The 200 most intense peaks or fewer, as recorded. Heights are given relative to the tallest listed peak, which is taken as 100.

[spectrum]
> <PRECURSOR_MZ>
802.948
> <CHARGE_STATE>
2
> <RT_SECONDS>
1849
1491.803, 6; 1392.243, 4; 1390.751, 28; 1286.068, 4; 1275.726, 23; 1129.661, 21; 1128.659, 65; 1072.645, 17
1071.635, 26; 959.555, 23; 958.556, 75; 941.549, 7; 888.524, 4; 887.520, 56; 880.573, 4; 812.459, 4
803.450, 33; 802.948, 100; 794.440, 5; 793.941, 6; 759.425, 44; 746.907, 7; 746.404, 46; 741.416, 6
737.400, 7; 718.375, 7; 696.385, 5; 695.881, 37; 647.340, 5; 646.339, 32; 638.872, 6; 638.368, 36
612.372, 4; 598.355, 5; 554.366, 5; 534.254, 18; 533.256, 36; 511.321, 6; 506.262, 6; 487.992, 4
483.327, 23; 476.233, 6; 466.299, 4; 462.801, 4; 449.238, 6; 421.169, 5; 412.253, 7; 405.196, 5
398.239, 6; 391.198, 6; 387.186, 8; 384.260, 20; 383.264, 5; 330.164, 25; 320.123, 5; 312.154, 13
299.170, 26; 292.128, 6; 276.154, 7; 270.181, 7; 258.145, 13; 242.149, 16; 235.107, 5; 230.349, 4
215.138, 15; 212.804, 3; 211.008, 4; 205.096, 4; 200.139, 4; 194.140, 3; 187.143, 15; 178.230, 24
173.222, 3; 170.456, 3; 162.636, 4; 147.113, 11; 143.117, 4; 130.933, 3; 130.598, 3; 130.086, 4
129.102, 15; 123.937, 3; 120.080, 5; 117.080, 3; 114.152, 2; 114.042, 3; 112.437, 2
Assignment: ITDFGLAKLLGAEEK 0.99
Intensity explained: 80%
Backbone bonds with an ion: 14 of 14
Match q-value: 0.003
Protein match: Epidermal growth factor receptor (EGFR, P00533)
Residues: 853-867
Peaks accounted for:
m/z 147.113: y1+
m/z 276.154: y2+
m/z 405.196: y3+
m/z 476.233: y4+
m/z 533.256: y5+
m/z 646.339: y6+
m/z 759.425: y7+
m/z 887.520: y8+
m/z 958.556: y9+
m/z 1071.635: y10+
m/z 1128.659: y11+
m/z 1275.726: y12+
m/z 638.368: y12++
m/z 1390.751: y13+
m/z 695.881: y13++
m/z 1491.803: y14+
m/z 746.404: y14++
m/z 215.138: b2+
m/z 330.164: b3+
m/z 718.375: b7+
m/z 129.102: y1-H2O+
m/z 130.086: y1-NH3+
m/z 258.145: y2-H2O+
m/z 387.186: y3-H2O+
m/z 741.416: y7-H2O+
m/z 737.400: y14-H2O++
m/z 312.154: b3-H2O+
m/z 941.549: b9-H2O+
m/z 187.143: a2+
m/z 793.941: precursor-H2O++
m/z 802.948: precursor++
m/z 200.139: int. AK
m/z 205.096: int. FG
m/z 242.149: int. GLA
m/z 320.123: int. DFG
m/z 421.169: int. TDFG
m/z 120.080: immonium F
m/z 534.254: y5+ 13C
m/z 638.872: y12++ 13C
m/z 647.340: y6+ 13C
m/z 696.385: y13++ 13C
m/z 746.907: y14++ 13C
m/z 794.440: precursor-H2O++ 13C
m/z 803.450: precursor++ 13C
m/z 888.524: y8+ 13C
m/z 959.555: y9+ 13C
m/z 1072.645: y10+ 13C
m/z 1129.661: y11+ 13C

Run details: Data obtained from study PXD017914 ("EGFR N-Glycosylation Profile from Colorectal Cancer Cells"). Organism of origin: Homo sapiens. Conditions of this sample: material: EGFR immunoprecipitate from colorectal cancer cells (in-gel digest); extract: EGFR immunoprecipitation, ~170 kDa gel band. The protein sample was treated with trypsin for digestion. Peptides were fragmented with HCD and the spectra were recorded on Orbitrap Fusion.